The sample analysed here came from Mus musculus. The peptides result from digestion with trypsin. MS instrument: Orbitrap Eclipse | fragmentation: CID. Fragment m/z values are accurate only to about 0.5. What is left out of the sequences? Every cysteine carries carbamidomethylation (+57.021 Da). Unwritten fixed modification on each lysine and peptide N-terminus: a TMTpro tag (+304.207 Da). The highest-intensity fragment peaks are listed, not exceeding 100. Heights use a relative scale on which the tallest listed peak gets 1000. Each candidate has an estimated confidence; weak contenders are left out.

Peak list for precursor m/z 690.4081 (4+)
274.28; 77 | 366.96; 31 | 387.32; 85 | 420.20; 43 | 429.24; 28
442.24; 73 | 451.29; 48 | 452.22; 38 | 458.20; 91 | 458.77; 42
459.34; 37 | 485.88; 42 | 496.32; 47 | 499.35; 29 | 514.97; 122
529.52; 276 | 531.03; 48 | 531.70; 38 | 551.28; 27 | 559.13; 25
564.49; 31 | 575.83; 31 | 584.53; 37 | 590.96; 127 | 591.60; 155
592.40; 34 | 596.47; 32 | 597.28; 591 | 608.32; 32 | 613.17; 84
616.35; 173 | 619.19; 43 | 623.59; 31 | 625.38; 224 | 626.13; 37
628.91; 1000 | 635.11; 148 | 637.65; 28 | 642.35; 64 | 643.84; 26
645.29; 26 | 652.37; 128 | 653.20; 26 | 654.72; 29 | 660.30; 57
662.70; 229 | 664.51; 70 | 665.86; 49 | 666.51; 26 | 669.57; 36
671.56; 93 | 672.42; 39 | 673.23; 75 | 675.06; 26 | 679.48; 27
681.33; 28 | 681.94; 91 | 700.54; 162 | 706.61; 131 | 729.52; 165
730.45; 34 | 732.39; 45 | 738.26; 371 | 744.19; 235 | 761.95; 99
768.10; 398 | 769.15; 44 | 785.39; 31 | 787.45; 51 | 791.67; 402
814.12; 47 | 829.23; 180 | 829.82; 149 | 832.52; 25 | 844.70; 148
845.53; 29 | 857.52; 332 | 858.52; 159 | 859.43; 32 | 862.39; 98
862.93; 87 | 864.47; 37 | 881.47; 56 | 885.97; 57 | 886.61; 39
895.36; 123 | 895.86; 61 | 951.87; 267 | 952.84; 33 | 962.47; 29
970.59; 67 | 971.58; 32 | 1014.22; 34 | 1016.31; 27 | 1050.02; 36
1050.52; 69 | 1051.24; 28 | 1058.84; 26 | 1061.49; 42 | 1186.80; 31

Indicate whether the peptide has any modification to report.
No, nothing to report.

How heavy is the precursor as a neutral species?
Take the m/z, subtract 1.00728, multiply what remains by 4, and you get 2757.603 Da.

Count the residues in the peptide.
Residue count: 19.

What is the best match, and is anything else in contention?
{"QYKPVVYSNTIQSLAAIVR": "99%"}

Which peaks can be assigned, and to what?
y14²⁺: 768.10
y8: 857.52
y5: 529.52
b11²⁺: 951.87
b7²⁺: 744.19
b6²⁺: 662.70
y6-NH3: 625.38
y7: 729.52
y8 isotope: 858.52
b9²⁺: 844.70
b10²⁺: 895.36
b3²⁺: 514.97
y4: 458.20
y3: 387.32
b5²⁺: 613.17
y2: 274.28
y9: 970.59
y6: 642.35
y9²⁺: 485.88
y7 isotope: 730.45
y9 isotope: 971.58
b2: 596.47

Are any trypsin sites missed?
Count: 0.

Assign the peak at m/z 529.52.
The ion observed at m/z 529.52 is y5. It represents the last 5 residues (AAIVR), charge 1+.

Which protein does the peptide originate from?
Guanine nucleotide-binding protein G(o) subunit alpha (Gnao1, P18872), residues 68 to 86.

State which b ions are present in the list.
b2, b3, b5, b6, b7, b9, b10 and b11.